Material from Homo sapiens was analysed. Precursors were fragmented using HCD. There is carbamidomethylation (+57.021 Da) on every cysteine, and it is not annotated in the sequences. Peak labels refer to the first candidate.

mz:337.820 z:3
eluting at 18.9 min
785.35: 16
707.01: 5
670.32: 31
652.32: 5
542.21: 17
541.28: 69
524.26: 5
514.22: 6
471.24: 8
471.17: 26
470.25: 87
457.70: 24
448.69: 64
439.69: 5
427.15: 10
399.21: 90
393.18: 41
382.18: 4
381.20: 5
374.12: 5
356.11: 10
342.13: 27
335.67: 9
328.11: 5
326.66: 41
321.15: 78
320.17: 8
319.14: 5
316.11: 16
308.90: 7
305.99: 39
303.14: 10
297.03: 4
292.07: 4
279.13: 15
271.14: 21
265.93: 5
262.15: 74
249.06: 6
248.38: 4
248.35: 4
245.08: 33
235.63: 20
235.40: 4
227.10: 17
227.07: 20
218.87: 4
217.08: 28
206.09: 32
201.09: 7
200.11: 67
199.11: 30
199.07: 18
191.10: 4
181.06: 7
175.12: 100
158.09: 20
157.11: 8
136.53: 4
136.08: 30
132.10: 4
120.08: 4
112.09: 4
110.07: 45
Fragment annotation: 175.12 -> y1; 262.15 -> y2; 399.21 -> y3; 200.11 -> y3^2+; 470.25 -> y4; 235.63 -> y4^2+; 541.28 -> y5; 271.14 -> y5^2+; 670.32 -> y6; 335.67 -> y6^2+; 785.35 -> y7; 393.18 -> y7^2+; 457.70 -> y8^2+; 227.10 -> b2; 342.13 -> b3; 471.17 -> b4; 542.21 -> b5; 157.11 -> y1-H2O; 158.09 -> y1-NH3; 381.20 -> y3-H2O; 382.18 -> y3-NH3; 191.10 -> y3-H2O^2+; 524.26 -> y5-NH3; 652.32 -> y6-H2O; 326.66 -> y6-H2O^2+; 448.69 -> y8-H2O^2+; 199.11 -> a2; 514.22 -> a5; 201.09 -> EA internal; 217.08 -> ED-CO internal; 227.07 -> ED-H2O internal; 245.08 -> ED internal; 316.11 -> DEA internal; 356.11 -> EDE-H2O internal; 374.12 -> EDE internal; 110.07 -> H immonium; 112.09 -> R-NH3 immonium
Candidates, best first:
#1 PEDEAAHSR: 99%
Mods: none | Matched intensity: 77% | Backbone bonds with an ion: 8 of 8 | Stretches of unproven order: none